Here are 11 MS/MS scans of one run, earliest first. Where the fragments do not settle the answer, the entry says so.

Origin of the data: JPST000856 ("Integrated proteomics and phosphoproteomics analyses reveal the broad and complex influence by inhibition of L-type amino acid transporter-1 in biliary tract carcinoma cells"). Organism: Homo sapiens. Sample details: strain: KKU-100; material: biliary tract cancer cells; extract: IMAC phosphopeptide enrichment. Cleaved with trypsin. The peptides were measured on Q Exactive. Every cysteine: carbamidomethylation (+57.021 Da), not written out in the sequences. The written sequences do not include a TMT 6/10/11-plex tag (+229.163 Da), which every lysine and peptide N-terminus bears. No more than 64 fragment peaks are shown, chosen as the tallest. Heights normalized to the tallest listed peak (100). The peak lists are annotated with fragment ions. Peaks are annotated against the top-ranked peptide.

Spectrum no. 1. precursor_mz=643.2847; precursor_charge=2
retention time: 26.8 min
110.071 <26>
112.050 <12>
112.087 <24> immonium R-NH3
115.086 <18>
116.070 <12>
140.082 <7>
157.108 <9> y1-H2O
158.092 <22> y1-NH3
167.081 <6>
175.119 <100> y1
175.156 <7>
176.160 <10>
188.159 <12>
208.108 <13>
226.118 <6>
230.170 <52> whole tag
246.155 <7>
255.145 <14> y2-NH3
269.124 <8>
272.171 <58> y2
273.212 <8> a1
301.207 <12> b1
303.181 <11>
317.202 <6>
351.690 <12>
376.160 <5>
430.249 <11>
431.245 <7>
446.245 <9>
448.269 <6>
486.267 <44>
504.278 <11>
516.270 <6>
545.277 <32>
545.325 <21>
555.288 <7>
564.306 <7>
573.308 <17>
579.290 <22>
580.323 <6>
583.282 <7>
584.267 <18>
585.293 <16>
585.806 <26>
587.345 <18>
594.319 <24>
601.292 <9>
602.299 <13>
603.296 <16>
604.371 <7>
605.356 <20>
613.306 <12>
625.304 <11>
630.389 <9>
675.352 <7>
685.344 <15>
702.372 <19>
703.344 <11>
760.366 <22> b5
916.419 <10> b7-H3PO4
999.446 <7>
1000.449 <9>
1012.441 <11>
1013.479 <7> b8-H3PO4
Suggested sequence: APAMCSS[Phospho]PR - toss-up, 60%

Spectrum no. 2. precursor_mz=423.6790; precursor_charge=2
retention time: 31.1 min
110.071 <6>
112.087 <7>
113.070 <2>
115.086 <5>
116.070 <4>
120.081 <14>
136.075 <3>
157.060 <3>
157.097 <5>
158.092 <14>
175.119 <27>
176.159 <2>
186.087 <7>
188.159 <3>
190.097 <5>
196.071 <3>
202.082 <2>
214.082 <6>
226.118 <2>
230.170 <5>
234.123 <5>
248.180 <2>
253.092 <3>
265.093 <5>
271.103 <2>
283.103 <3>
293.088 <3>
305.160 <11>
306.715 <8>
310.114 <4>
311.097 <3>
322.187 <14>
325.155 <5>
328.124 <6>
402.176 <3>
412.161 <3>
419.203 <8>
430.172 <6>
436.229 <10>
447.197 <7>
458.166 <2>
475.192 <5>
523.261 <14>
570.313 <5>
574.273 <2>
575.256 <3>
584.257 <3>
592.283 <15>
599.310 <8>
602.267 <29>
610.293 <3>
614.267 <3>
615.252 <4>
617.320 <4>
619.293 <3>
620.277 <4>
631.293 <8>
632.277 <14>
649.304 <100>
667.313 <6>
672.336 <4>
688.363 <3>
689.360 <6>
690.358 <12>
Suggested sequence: no confident match

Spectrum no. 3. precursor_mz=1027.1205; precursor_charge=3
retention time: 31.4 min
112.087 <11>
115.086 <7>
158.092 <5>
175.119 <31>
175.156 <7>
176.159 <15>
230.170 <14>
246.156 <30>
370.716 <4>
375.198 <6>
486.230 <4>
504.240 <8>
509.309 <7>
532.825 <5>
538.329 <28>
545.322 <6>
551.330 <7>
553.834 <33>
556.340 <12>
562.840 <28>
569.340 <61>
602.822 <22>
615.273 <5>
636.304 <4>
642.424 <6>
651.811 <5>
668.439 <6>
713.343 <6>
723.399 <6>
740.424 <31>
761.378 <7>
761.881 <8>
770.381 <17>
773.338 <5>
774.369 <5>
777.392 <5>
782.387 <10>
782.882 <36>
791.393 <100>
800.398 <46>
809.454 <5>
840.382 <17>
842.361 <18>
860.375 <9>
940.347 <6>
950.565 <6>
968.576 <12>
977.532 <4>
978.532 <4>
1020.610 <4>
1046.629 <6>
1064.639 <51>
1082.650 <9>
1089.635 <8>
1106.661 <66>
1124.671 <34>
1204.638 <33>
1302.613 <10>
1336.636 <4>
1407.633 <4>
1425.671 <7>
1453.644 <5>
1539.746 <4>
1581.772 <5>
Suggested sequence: unidentified

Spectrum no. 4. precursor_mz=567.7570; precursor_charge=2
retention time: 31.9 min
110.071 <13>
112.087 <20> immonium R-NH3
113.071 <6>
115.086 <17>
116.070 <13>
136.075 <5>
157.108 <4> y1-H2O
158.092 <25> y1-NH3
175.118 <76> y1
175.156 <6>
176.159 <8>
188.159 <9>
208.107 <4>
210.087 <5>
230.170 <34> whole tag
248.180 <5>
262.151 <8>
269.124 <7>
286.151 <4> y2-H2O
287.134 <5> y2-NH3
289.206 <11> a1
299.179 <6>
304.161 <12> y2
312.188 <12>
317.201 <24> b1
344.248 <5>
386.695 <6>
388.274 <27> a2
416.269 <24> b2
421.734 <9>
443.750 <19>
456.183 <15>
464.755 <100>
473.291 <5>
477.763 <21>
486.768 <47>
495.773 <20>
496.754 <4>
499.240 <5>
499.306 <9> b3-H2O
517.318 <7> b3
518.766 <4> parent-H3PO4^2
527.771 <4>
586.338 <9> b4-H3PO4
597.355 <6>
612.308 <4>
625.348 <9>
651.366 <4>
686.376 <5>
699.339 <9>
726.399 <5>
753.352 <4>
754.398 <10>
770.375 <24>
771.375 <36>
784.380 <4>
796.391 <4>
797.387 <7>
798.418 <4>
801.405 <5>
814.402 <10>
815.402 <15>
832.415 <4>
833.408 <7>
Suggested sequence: SVTS[Phospho]M[Oxidation]ER - likely, 80%; SVT[Phospho]SM[Oxidation]ER - long shot, 20%
Localization is not certain.
From protein: Tyrosine-protein kinase Fer (FER, P16591)

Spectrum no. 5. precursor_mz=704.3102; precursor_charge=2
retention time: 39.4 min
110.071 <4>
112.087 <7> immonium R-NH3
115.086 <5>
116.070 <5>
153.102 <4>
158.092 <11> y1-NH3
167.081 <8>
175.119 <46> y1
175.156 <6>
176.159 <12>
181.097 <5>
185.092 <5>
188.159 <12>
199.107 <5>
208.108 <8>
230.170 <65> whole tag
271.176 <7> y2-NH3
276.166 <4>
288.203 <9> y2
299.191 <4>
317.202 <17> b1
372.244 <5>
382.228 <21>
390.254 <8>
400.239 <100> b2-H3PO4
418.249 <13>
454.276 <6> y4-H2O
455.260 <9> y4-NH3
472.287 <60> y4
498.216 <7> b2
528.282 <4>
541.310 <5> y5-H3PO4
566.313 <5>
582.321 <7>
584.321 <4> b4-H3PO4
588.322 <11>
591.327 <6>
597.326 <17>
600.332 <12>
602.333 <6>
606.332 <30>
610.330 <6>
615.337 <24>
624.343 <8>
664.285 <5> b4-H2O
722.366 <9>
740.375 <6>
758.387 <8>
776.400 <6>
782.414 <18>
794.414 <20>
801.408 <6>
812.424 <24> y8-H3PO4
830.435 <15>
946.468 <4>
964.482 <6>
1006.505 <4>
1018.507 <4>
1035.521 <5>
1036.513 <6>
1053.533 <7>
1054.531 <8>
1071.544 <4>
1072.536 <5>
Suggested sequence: ST[Phospho]PSSS[Phospho]PSLR - very likely, 85%; STPSS[Phospho]S[Phospho]PSLR - long shot, 5%
Localization is not certain.
Mods: phosphorylation on T2 and phosphorylation on S6
Share of listed intensity explained: 48%
From protein: Protein Aster-A (GRAMD1A, Q96CP6)

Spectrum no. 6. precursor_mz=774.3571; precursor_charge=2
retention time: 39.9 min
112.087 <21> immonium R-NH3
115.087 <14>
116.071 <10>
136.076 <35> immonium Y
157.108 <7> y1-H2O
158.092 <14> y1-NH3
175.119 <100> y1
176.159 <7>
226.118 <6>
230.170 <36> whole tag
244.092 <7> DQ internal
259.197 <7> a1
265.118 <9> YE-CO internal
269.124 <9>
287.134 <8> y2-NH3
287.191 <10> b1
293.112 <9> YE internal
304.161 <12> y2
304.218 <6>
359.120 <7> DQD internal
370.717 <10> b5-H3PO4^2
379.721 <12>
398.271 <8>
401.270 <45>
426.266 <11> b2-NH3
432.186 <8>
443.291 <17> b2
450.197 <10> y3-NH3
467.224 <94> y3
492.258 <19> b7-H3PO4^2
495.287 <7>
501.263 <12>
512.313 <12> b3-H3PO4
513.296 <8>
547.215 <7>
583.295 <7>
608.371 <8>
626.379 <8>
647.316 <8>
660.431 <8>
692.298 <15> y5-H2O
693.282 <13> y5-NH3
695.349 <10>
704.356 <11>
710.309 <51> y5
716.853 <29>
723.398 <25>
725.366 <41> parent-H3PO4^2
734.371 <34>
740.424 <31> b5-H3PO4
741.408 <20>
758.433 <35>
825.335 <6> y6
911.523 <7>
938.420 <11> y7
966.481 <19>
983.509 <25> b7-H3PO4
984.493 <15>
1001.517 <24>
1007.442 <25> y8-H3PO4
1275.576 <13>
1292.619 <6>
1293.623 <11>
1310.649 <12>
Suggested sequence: GRS[Phospho]IDQDYER - near certain, 99%
Mods: phosphorylation on S3
Share of listed intensity explained: 59%
From protein: Tight junction protein 2 (TJP2, Q9UDY2)

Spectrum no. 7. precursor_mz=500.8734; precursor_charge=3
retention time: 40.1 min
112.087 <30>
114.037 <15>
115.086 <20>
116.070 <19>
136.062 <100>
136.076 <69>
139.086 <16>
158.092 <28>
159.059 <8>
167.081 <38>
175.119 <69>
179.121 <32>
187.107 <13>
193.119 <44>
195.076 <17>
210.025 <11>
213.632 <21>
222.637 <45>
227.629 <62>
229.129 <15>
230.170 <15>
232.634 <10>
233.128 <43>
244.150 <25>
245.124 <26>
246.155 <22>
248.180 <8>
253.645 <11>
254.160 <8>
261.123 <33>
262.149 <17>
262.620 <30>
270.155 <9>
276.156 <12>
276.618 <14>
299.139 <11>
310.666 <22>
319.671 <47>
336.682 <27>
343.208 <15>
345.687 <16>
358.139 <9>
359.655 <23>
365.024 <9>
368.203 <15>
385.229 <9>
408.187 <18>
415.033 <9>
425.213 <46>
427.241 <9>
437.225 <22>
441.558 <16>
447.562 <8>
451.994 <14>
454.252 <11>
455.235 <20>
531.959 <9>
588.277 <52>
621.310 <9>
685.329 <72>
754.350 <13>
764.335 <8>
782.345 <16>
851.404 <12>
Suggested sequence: no reliable match

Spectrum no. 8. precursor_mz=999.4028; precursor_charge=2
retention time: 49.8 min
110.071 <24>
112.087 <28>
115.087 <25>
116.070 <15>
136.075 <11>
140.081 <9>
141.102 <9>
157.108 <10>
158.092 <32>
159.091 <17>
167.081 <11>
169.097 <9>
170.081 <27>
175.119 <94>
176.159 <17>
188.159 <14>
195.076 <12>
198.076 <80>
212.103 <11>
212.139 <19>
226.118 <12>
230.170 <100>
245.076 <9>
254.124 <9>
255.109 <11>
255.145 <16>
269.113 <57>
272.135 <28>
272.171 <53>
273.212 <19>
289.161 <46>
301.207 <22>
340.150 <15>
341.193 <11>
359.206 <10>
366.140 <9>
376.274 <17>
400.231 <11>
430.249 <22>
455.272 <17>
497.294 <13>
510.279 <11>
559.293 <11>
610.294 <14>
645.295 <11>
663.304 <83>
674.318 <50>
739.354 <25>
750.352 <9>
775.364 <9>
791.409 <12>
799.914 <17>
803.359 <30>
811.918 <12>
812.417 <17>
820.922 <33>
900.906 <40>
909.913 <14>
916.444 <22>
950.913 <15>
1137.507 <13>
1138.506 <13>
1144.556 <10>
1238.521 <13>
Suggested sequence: no confident match

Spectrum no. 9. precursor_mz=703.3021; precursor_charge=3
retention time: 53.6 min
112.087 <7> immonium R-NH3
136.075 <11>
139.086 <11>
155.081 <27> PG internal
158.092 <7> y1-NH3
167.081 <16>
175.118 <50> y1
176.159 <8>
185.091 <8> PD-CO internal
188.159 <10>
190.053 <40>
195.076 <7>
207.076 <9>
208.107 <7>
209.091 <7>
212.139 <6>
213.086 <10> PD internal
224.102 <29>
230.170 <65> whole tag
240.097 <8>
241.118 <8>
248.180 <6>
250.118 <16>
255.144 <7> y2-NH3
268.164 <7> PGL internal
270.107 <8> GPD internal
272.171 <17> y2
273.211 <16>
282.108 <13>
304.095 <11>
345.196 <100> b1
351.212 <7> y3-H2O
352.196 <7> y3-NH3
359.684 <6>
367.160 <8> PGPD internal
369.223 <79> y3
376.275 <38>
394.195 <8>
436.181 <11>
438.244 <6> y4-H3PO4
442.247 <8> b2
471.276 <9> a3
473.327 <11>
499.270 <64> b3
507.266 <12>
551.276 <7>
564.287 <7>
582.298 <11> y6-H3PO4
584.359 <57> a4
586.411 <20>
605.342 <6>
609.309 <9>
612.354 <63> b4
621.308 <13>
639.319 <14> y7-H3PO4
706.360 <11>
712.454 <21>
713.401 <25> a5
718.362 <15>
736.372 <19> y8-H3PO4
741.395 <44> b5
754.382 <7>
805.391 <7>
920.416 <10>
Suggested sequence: DPGLEPGPDS[Phospho]PGGSS[Phospho]PPR - very likely, 95%
Mods: phosphorylation on S10 and phosphorylation on S15
Share of listed intensity explained: 62%
From protein: Piezo-type mechanosensitive ion channel component 1 (PIEZO1, Q92508)

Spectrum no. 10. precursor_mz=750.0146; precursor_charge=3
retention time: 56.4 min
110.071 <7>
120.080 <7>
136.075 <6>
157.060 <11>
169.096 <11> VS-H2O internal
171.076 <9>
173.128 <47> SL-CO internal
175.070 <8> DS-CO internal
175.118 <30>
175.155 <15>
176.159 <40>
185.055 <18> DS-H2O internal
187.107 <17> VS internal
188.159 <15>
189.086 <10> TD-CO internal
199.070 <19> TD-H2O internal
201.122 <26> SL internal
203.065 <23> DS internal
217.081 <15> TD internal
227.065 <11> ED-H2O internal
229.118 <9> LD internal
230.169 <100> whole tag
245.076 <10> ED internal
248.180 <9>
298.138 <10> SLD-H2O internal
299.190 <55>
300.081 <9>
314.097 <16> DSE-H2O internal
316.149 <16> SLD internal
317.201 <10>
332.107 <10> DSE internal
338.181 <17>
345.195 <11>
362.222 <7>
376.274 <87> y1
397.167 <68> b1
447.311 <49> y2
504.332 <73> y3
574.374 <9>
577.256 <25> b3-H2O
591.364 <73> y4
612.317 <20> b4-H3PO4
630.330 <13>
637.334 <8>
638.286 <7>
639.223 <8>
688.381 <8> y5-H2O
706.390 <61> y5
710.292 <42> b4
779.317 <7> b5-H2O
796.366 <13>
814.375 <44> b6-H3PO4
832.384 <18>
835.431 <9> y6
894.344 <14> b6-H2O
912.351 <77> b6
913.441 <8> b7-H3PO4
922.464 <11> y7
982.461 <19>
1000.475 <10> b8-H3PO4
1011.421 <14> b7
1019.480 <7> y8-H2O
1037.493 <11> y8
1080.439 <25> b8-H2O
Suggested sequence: S[Phospho]PTDSDVSLDSEDSGAK - near certain, 98%
Mods: phosphorylation on S1
Share of listed intensity explained: 76%
From protein: Isoform 2 of Synaptopodin (SYNPO, Q8N3V7-2)

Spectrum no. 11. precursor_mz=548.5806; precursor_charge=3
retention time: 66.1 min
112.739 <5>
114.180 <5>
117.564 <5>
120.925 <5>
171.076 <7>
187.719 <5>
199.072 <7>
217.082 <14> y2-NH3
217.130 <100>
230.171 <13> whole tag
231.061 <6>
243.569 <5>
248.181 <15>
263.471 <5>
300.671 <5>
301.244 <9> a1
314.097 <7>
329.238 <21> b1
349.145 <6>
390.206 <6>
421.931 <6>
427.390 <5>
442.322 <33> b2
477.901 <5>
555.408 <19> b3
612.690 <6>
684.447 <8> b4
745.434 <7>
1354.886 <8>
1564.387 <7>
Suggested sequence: VLIEDT[Phospho]DDEANT - very likely, 85%
Mods: phosphorylation on T6
Share of listed intensity explained: 33%
From protein: Solute carrier family 53 member 1 (XPR1, Q9UBH6)